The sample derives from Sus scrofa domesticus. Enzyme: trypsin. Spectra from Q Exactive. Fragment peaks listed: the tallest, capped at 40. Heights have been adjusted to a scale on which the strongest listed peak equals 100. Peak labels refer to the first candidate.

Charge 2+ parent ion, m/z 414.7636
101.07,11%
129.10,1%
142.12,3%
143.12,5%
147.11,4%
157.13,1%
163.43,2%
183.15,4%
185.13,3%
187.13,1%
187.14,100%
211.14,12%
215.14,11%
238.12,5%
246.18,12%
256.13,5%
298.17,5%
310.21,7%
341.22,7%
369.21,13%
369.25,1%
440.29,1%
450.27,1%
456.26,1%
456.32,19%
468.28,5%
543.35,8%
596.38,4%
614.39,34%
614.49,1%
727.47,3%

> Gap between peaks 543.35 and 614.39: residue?
It works out to 71.04, which fits alanine (A) (residue mass 71.04).

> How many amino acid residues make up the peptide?
8 residues.

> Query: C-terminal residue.
Lysine (K)

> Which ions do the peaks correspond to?
147.11 = y1; 246.18 = y2; 456.32 = y4; 543.35 = y5; 614.39 = y6; 727.47 = y7; 215.14 = b2; 129.10 = y1-H2O; 596.38 = y6-H2O; 187.14 = a2; 157.13 = internal LA-CO; 183.15 = internal PL-CO; 185.13 = internal LA; 211.14 = internal PL; 238.12 = internal ASP-H2O; 256.13 = internal ASP; 298.17 = internal SPL; 310.21 = internal PLV; 369.21 = internal LASP

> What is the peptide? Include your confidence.
TLASPLVK (very high)

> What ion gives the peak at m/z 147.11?
m/z 147.11 corresponds to y1, i.e. the last residue (K), charge 1+.